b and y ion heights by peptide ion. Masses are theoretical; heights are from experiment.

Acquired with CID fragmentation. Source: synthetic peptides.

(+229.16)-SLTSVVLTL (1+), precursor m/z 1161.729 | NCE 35
430.286 4 b2
531.334 9 b3
618.366 21 b4
717.434 51 b5
816.503 100 b6
929.587 99 b7
1030.635 66 b8

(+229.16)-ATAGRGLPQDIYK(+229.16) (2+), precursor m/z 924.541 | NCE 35
301.207 1 b1
376.276 16 y1
402.255 4 b2
473.292 3 b3
530.314 2 b4
539.339 15 y2
553.326 1 y7++
598.833 21 b10++
652.423 84 y3
655.375 3 b11++
659.888 1 y9++
686.415 8 b5
688.398 1 y10++
723.917 7 y11++
736.907 5 b12++
743.436 5 b6
767.450 4 y4
774.441 2 y12++
856.520 15 b7
992.561 27 y6
1081.632 6 b9
1105.646 2 y7
1162.667 10 y8
1196.658 100 b10
1309.743 8 b11
1375.790 2 y10
1446.827 1 y11
1472.806 14 b12
1547.874 3 y12

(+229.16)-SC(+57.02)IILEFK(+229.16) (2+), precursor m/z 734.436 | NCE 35
317.202 11 b1
376.276 27 y1
477.233 35 b2
523.344 100 y2
590.317 55 b3
652.387 58 y3
703.401 81 b4
765.471 74 y4
816.485 54 b5
878.555 70 y5
945.528 95 b6
991.639 23 y6
1092.596 27 b7
1151.670 24 y7

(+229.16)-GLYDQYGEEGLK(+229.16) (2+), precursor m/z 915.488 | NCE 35
287.192 4 b1
376.276 16 y1
400.276 10 b2
489.360 3 y2
546.381 25 y3
563.339 10 b3
675.424 17 y4
678.366 100 b4
804.466 4 y5
806.425 17 b5
861.488 26 y6
969.488 13 b6
1024.551 15 y7
1026.509 5 b7
1152.610 48 y8
1155.552 16 b8
1267.637 13 y9
1284.595 21 b9
1341.616 6 b10
1430.700 11 y10
1454.700 14 b11
1543.784 2 y11

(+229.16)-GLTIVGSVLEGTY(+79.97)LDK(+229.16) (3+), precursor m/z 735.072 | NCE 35
287.192 3 b1
376.276 59 y1
424.212 2 y4++
474.736 24 y5++
491.303 60 y2
501.323 2 b3
503.246 24 y6++
567.768 30 y7++
604.387 88 y3
614.407 20 b4
624.310 26 y8++
673.844 10 y9++
713.476 100 b5
717.360 93 y10++
745.871 10 y11++
770.497 12 b6
795.405 5 y12++
847.416 36 y4
851.947 3 y13++
857.529 46 b7
902.471 3 y14++
948.464 15 y5
956.598 46 b8
959.013 5 y15++
1005.486 53 y6
1069.682 31 b9
1134.528 6 y7
1198.724 61 b10
1247.612 4 y8
1255.746 9 b11
1356.794 2 b12

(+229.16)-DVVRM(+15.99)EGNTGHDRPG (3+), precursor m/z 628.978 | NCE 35
329.193 67 y3
488.260 33 b6++
593.749 33 y11++
770.868 33 y14++
778.870 100 b12++

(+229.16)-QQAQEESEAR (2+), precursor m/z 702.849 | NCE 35
246.156 56 y2
358.229 39 b1
375.199 9 y3
462.231 53 y4
486.287 38 b2
557.324 29 b3
591.273 39 y5
685.383 100 b4
720.316 10 y6
814.426 55 b5
848.374 13 y7
919.412 35 y8
943.468 78 b6
1030.500 32 b7
1047.470 40 y9
1159.543 90 b8
1230.580 24 b9

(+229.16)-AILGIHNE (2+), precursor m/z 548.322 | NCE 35
262.103 9 y2
301.207 3 b1
399.162 28 y3
414.291 7 b2
417.774 82 b6++
474.795 100 b7++
512.246 2 y4
527.375 9 b3
569.268 3 y5
584.397 19 b4
682.352 3 y6
697.481 86 b5
795.436 2 y7
834.540 20 b6